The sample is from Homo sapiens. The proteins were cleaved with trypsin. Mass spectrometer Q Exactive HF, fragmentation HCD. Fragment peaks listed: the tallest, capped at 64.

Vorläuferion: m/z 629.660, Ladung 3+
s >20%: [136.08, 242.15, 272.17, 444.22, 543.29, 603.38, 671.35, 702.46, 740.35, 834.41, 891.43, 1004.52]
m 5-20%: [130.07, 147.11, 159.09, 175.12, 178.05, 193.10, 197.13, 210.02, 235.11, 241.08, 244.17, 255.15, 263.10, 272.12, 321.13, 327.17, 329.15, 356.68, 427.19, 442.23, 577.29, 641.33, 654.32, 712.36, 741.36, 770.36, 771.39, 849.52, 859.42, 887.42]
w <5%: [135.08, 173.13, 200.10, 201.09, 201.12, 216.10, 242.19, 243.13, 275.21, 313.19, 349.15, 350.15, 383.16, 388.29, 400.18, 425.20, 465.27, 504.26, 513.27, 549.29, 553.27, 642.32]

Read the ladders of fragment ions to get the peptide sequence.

Precursor m/z = 629.660, charge = 3+, neutral mass = 1885.958 Da.

y series, read from the C-terminus, starting from water plus a proton (19.018):
y1 175.12: +156.10 = R
y2 272.17: +97.05 = P
y3 444.22: +172.05 = D(+57.02)
y4 543.29: +99.07 = V
y5 671.35: +128.06 = Q
y6 834.41: +163.06 = Y
y7 891.43: +57.02 = G
y8 1004.52: +113.09 = L/I
Last y ion to whole peptide (MH+): 882.45 = an unassigned stretch

b series read N-terminus first; origin at a proton (1.007):
b2 242.15: +241.14 = perhaps L/I + Q (order unknown)
b3 313.19: +71.04 = A
b4 442.23: +129.04 = E
b5 513.27: +71.04 = A
b6 641.33: +128.06 = Q
b7 770.36: +129.03 = E

Joining the ladders at b 770.36 and y 1004.52: 113.09 = L/I

From these steps alone: [241.14]AEAQELLGYQVD(cam)PR. Each L may be isoleucine.

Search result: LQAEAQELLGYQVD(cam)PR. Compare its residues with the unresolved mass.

241.14 Da is LQ, whose residues add up to 241.143.
Its calculated mass is 1885.953 Da, and the precursor gives 1885.958.

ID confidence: 90%
Annotated peaks:
175.12: y1
272.17: y2
444.22: y3
543.29: y4
671.35: y5
834.41: y6
891.43: y7
1004.52: y8
242.15: b2
313.19: b3
442.23: b4
513.27: b5
641.33: b6
770.36: b7
255.15: y2-NH3
427.19: y3-NH3
654.32: y5-NH3
327.17: y5-H2O²⁺
425.20: b4-NH3
200.10: QA internal
201.09: AE internal
243.13: EL internal
272.12: VD(cam) internal
329.15: QAE internal
349.15: GYQ internal
400.18: QVD(cam) internal
136.08: Imm-Y